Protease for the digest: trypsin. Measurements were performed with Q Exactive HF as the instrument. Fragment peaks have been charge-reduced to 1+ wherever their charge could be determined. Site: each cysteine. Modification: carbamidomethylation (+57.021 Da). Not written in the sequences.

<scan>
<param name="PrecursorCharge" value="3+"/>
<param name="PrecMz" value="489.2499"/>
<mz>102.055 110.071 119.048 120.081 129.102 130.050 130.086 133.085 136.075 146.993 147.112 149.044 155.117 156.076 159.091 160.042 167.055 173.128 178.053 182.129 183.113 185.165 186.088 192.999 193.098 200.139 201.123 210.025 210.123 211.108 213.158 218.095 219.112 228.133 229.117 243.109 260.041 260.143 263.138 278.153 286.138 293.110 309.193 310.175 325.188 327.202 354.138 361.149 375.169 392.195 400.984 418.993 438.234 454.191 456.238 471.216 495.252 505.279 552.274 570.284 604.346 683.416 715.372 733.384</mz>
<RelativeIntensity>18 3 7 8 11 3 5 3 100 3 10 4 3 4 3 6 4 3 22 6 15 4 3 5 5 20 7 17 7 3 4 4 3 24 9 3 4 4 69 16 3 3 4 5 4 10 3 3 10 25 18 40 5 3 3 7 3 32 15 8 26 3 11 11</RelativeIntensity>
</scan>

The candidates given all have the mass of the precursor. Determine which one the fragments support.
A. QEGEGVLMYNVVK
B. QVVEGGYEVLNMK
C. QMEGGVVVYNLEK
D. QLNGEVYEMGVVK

Candidate B. The number of matched b and y ions is 2 for A, 10 for B, 1 for C and 2 for D.

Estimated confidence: very high, 99%
Peak annotations:
ion	m/z
imm(E)	102.06
y1-H2O	129.10
y1-NH3	130.09
imm(Y)	136.08
y1	147.11
int. VL-CO	185.17
a2	200.14
int. VE-CO	201.12
b2-H2O	210.12
b2-NH3	211.11
int. VL	213.16
b2	228.13
int. VE	229.12
y2-H2O	260.14
y2	278.15
int. VEG	286.14
int. YE	293.11
b3-H2O	309.19
b3-NH3	310.18
b3	327.20
y3-NH3	375.17
y3	392.20
b4-H2O	438.23
b4	456.24
b5-H2O	495.25
y4	505.28
b6-H2O	552.27
b6	570.28
y5	604.35
y6-H2O	715.37
y6	733.38